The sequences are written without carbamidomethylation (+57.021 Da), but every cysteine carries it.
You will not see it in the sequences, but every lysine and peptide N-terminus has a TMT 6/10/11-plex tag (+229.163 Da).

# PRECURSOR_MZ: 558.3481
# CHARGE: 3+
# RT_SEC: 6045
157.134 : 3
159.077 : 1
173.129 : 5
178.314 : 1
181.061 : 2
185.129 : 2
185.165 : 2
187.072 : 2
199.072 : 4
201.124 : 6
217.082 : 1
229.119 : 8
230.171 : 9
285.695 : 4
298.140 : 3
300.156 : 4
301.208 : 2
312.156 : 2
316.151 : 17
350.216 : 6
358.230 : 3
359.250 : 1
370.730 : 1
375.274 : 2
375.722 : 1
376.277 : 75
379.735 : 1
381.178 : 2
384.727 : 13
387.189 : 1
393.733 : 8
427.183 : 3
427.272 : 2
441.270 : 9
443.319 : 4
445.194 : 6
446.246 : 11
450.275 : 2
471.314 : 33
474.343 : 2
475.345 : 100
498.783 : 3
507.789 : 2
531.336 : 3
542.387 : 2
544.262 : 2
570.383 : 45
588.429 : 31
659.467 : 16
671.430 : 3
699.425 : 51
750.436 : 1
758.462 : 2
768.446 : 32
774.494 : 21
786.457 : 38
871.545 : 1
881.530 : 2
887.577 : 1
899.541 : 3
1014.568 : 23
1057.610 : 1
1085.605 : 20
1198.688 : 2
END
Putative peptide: AGIVESLDALVK
Match confidence: 99%
Molecular formula: C70[13C]8H135N15[15N]2O22
Monoisotopic mass: 1672.0177 Da
Share of listed intensity explained: 87%
Bond coverage: 11 of 11
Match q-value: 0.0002
Measured neutral mass: 1672.022 Da
Residues the ladder does not order: none
Assigned peaks:
157.134  internal AL-CO
159.077  internal DA-CO
173.129  internal SL-CO
185.129  internal AL
187.072  internal DA
199.072  internal ES-H2O
201.124  internal SL
217.082  internal ES
229.119  internal VE
230.171  whole tag
298.140  internal VES-H2O
300.156  internal LDA
301.208  b1
316.151  internal VES
358.230  b2
359.250  y1-NH3
376.277  y1
387.189  internal SLDA
443.319  a3
445.194  internal ESLD
471.314  b3
475.345  y2
542.387  a4
570.383  b4
588.429  y3
659.467  y4
671.430  a5
699.425  b5
758.462  a6
768.446  b6-H2O
774.494  y5
786.457  b6
871.545  a7
881.530  b7-H2O
887.577  y6
899.541  b7
1014.568  b8
1057.610  a9
1085.605  b9
1198.688  b10

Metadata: Taxonomy: Arabidopsis thaliana. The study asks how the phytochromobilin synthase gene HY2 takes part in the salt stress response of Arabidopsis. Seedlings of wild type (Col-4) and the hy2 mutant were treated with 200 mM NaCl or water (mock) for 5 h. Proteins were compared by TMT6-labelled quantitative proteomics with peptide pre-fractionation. Recorded for this sample: strain: Col-4; material: seedlings; genotype: wild type; medium: half-strength Murashige and Skoog, 1% sucrose, agar; fraction: 5. Protease used: trypsin. For these measurements the instrument was Orbitrap Fusion Lumos and fragmentation was done by HCD.